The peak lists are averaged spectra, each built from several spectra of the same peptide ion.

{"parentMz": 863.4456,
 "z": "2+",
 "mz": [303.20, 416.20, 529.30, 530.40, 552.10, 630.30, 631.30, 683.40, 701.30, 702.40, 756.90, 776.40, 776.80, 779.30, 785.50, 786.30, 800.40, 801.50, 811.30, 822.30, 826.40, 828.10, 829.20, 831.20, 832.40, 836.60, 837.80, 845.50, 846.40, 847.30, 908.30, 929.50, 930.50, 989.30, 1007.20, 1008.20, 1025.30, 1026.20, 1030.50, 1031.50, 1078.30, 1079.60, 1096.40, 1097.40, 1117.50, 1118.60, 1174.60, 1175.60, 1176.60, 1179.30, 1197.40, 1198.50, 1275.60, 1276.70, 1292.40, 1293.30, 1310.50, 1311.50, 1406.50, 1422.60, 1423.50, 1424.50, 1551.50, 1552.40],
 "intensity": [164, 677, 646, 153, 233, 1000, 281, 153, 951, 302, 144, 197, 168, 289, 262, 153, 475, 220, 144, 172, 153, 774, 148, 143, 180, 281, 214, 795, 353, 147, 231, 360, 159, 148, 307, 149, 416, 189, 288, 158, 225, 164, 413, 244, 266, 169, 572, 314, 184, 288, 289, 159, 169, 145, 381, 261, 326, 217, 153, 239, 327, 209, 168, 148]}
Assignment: GVM[+15.9949]FTGSTEVATLLQR
How sure: very high
Other possibilities: -
Monoisotopic mass: 1724.8767 Da
Matched intensity: 65%
Bond coverage: 13 of 15
Species: Escherichia coli
Order not shown by the fragments: G1-V2, Q15-R16
Labelled peaks:
ion	m/z
y2	303.20
y3	416.20
y4	529.30
y5	630.30
y6	701.30
y7	800.40
y8	929.50
y9	1030.50
y10	1117.50
y11	1174.60
y12	1275.60
y13	1422.60
y14++	785.50
b5	552.10
b10	1025.30
b11	1096.40
b12	1197.40
b13	1310.50
b14	1423.50
y6-H2O	683.40
b8-H2O	779.30
b9-H2O	908.30
b11-H2O	1078.30
y4 13C	530.40
y5 13C	631.30
y6 13C	702.40
y7 13C	801.50
y8 13C	930.50
b10 13C	1026.20
y9 13C	1031.50
b11 13C	1097.40
y10 13C	1118.60
y11 13C	1175.60
b12 13C	1198.50
y12 13C	1276.70
b13 13C	1311.50
b14 13C	1424.50

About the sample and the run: The sample under study is from Escherichia coli. Ions fragmented via CID. Fragment masses are of low resolution, good to about 0.5 m/z.